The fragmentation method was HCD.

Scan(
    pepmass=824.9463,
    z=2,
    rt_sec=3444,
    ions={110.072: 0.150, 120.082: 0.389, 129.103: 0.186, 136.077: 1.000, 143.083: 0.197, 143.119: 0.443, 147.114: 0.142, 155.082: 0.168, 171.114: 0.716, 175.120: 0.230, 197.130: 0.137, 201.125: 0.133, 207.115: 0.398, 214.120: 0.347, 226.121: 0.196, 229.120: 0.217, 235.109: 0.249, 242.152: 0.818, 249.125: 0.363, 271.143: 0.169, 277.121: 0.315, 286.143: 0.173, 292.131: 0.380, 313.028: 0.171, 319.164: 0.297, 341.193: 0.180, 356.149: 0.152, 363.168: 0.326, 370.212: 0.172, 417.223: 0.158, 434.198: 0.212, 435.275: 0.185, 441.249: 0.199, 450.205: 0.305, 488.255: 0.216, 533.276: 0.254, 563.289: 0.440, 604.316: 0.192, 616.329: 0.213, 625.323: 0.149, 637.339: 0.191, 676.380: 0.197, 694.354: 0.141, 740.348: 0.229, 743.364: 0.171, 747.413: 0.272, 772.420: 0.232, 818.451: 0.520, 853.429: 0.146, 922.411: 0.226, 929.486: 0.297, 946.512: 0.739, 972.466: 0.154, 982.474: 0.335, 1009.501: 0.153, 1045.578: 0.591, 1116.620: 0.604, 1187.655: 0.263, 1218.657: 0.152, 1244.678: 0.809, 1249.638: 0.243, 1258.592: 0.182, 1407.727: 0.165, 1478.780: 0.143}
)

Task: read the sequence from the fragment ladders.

The precursor's neutral mass is 1647.878 Da, given m/z 824.9463 and charge 2+.

y ions in order from the C-terminus, measured from water plus a proton (19.018):
y1 147.114: +128.096 = K
y3 319.164: +172.050 = possibly D + G (order not shown)
y4 450.205: +131.041 = M
y5 563.289: +113.084 = L/I
y6 676.380: +113.091 = L/I
y7 747.413: +71.033 = A
y8 818.451: +71.038 = A
y9 946.512: +128.061 = Q
y10 1045.578: +99.066 = V
y11 1116.620: +71.042 = A
y12 1187.655: +71.035 = A
y13 1244.678: +57.023 = G
y15 1478.780: +234.102 = possibly A + Y, or F + S, or H + P (order not shown)
From: last y ion; to: whole peptide (MH+); difference: 170.11 = possibly A + V, or G + L/I (order not shown)

b series, read from the N-terminus, beginning at a proton (1.007):
b2 171.114: +170.107 = possibly A + V, or G + L/I (order not shown)
b3 242.152: +71.038 = A
b 533.276: +291.124 = possibly Q + Y (order not shown)
b 604.316: +71.040 = A

From b 242.152, y 1244.678 and the neutral mass: 163.06 = Y

Putting the steps together: <gap 170.107>AYGAAVQAALLM<gap 172.050>K. This is not a full sequence. Mass does not tell L from I, so L stands for either.

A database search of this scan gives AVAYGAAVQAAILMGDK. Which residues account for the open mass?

Gap 170.107 -> AV (170.106)
Gap 172.050 -> GD (172.048)
Its calculated mass is 1647.865 Da, and the precursor gives 1647.878.

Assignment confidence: almost certain, 99%
Fragment assignments:
* 129.103 = y1-H2O
* 136.077 = immonium Y
* 143.083 = internal-AA
* 143.119 = a2
* 147.114 = y1
* 171.114 = b2
* 207.115 = internal-AY-CO
* 235.109 = internal-AY
* 242.152 = b3
* 271.143 = internal-QAA
* 292.131 = internal-AYG
* 319.164 = y3
* 363.168 = internal-AYGA
* 370.212 = internal-AAVQ
* 450.205 = y4
* 533.276 = b6
* 563.289 = y5
* 604.316 = b7
* 676.380 = y6
* 747.413 = y7
* 818.451 = y8
* 929.486 = y9-NH3
* 946.512 = y9
* 1045.578 = y10
* 1116.620 = y11
* 1187.655 = y12
* 1244.678 = y13
* 1478.780 = y15